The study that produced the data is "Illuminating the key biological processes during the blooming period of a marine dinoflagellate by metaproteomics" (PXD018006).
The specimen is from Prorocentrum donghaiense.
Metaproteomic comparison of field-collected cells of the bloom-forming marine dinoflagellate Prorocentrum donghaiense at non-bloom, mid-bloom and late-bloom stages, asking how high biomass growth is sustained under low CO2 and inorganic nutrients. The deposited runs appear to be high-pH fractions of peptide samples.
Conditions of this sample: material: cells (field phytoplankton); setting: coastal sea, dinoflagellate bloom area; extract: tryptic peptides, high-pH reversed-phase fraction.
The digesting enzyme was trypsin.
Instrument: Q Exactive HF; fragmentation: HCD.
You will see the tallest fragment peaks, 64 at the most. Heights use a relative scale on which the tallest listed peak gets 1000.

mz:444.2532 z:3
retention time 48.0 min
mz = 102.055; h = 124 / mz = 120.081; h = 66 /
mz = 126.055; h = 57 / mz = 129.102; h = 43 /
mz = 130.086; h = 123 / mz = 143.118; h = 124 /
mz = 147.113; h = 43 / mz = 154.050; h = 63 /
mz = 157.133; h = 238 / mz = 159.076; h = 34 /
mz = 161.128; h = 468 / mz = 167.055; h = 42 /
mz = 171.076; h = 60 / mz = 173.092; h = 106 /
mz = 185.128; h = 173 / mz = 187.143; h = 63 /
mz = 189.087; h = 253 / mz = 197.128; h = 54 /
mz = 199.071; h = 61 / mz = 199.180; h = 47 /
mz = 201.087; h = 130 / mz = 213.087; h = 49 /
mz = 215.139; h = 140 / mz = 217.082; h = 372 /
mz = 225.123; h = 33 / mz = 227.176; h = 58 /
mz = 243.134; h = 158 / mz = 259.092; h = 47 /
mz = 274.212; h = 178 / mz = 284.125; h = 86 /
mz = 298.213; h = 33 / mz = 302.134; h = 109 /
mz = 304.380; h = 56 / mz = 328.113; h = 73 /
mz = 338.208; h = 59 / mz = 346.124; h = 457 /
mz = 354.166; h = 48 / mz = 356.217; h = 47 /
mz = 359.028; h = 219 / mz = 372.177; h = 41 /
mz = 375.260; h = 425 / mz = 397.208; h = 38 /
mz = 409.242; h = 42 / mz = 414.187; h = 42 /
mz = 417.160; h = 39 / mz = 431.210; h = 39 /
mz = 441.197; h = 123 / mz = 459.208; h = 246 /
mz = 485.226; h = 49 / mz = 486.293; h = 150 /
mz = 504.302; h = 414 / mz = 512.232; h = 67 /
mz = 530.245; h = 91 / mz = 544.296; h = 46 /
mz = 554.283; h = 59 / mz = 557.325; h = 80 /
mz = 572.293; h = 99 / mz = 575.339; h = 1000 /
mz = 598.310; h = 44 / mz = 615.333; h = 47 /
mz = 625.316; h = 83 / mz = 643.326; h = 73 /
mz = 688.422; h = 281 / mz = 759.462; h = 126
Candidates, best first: no reliable match